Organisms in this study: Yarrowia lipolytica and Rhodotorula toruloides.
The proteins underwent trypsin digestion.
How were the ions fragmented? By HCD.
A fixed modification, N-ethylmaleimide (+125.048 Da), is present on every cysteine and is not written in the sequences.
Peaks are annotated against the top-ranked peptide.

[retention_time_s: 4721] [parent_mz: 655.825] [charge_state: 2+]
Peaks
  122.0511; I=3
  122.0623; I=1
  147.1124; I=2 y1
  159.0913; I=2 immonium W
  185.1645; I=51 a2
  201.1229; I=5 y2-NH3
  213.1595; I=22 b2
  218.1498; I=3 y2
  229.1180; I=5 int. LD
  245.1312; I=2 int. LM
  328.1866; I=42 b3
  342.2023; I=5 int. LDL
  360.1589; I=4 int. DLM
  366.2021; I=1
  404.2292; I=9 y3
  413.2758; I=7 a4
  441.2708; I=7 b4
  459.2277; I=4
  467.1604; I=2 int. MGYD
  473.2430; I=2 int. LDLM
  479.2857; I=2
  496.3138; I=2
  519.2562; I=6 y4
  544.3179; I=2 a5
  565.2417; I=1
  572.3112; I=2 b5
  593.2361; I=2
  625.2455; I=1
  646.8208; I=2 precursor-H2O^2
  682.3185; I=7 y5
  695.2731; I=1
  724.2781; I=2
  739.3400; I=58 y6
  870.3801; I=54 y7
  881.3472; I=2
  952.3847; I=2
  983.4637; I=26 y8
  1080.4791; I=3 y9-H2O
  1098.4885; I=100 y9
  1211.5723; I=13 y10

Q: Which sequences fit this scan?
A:
#1 VLDLMGYDWAK | firm